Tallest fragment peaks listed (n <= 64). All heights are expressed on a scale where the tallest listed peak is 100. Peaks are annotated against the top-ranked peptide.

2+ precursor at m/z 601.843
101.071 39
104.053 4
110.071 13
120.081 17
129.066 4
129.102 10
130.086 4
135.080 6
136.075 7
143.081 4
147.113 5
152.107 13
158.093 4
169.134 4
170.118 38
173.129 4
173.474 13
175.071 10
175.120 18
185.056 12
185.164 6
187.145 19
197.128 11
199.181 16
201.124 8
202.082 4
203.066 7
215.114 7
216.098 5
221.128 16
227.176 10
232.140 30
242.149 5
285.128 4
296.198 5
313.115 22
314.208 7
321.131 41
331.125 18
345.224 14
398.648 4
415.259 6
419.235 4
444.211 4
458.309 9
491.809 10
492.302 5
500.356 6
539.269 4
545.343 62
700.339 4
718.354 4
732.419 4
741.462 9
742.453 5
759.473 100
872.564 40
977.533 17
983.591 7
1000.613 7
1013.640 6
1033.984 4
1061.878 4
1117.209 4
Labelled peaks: y1 = 175.120 | y2 = 232.140 | y3 = 345.224 | y4 = 458.309 | y5 = 545.343 | y6 = 759.473 | y7 = 872.564 | y8 = 1000.613 | b2 = 203.066 | b3 = 331.125 | b4 = 444.211 | y1-NH3 = 158.093 | y2-NH3 = 215.114 | y6-H2O = 741.462 | y6-NH3 = 742.453 | y8-NH3 = 983.591 | y8-H2O^2 = 491.809 | y8-NH3^2 = 492.302 | b2-H2O = 185.056 | b3-H2O = 313.115 | a2 = 175.071 | int(SI-CO) = 173.129 | int(II-CO) = 199.181 | int(SI) = 201.124 | int(SQ) = 216.098 | int(II) = 227.176 | int(QI) = 242.149 | int(SII-H2O) = 296.198 | int(SII) = 314.208 | imm Q = 101.071
Proposed sequence: DSQIK(+86.04)SIIGR
Assignment confidence: 0.90
Close rivals: none in contention
Mods: hydroxyisobutyrylation on K5; Chemical formula: C51H91N15O18; Matched intensity: 61%; Cleavages seen: 8 of 9; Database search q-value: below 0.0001; Source protein: Ras/Rap GTPase-activating protein SynGAP (Syngap1, F6SEU4); Protein positions: 1253-1262; Protein's organism: Mus musculus; Measured neutral mass: 1201.671 Da; Order taken from the database: D1-S2

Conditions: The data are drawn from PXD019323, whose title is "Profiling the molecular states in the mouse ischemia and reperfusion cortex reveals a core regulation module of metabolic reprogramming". Taxonomy: Mus musculus. enzyme=trypsin. MS/MS on Q Exactive Plus, fragmentation by HCD.